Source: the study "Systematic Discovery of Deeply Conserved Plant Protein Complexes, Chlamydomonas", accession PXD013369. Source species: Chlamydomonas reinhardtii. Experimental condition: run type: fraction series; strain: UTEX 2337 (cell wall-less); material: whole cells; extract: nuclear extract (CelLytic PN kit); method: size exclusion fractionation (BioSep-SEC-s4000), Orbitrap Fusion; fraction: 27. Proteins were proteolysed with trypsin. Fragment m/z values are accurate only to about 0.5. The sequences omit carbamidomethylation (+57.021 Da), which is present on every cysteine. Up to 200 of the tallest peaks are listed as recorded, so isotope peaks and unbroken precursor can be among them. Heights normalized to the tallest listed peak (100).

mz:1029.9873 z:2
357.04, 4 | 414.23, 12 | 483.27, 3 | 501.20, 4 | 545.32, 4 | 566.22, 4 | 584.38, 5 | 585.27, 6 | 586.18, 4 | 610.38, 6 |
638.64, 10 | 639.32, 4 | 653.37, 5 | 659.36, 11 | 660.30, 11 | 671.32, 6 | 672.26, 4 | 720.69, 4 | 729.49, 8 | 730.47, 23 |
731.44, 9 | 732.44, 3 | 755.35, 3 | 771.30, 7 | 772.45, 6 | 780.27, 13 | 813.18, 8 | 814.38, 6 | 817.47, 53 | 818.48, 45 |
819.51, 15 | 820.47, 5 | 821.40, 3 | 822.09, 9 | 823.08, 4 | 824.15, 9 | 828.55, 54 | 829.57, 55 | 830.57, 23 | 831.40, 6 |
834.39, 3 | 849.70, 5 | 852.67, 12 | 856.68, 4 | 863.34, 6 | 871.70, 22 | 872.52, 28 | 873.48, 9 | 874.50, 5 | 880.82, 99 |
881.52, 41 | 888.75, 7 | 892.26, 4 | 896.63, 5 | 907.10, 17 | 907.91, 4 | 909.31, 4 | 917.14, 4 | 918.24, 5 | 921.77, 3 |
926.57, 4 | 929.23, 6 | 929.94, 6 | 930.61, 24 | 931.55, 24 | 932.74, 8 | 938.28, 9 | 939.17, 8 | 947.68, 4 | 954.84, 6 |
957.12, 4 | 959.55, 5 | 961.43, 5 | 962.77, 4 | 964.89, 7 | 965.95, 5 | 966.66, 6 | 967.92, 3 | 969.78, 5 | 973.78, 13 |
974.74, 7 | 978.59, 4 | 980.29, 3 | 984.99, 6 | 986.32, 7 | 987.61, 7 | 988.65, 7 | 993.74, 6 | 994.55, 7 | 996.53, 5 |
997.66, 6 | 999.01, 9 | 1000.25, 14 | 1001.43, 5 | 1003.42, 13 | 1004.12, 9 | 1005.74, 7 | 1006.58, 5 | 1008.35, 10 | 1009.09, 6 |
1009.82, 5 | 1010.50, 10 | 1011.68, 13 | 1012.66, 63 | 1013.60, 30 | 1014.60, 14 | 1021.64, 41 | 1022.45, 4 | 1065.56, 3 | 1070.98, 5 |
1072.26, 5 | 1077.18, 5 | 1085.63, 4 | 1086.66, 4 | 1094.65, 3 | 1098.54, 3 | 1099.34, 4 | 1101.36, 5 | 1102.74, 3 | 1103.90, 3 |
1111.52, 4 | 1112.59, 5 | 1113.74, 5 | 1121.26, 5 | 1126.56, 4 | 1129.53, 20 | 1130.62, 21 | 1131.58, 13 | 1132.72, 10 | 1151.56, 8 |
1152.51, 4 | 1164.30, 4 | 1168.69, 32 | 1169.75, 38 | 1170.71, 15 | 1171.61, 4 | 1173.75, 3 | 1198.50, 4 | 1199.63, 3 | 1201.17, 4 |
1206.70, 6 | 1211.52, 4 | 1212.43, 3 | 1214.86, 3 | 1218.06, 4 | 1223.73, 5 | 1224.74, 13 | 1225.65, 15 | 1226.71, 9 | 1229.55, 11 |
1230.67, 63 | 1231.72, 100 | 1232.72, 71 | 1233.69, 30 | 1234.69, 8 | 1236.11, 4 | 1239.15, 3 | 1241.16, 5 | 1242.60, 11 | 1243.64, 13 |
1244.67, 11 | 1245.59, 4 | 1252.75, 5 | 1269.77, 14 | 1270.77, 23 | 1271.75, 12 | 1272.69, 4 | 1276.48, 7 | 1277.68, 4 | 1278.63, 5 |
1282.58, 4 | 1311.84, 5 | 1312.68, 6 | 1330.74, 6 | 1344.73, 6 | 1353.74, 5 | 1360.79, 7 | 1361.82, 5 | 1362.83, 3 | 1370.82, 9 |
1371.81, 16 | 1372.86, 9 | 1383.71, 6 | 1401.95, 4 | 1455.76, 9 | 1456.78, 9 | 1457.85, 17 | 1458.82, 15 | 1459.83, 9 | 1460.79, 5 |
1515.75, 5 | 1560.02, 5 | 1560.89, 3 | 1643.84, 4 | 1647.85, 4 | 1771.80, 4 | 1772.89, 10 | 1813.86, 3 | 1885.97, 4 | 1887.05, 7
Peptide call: (+42.01)-AADGGSTSTTHTLSANQELR [confident, 99%]
Elemental formula: C82H135N27O35; Mass error: -0.7 ppm; Matched intensity: 20%; Bonds covered: 16 of 19; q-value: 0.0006; Source protein: Protein CLP1 homolog (CHLRE_03g194800v5, A0A2K3DYJ8); Protein's organism: Chlamydomonas reinhardtii; Measured neutral mass: 2057.960 Da
What each peak is: b5 (414.23), b6-18 (483.27), b6 (501.20), y4 (545.32), b7-18 (584.38), y5 (659.36), b8-18 (671.32), y6 (730.47), y6 isotope (731.44), y7 (817.47), b17^2 (822.09), y17^2 (880.82), y8 (930.61), y18^2 (938.28), y19^2 (973.78), b11-18 (1010.50), b12-18 (1111.52), b12 (1129.53), y10 (1168.69), b13 (1242.60), y11 (1269.77), y12-17 (1353.74), y12 (1370.82), y13 (1457.85), y13 isotope (1458.82), b18 (1771.80)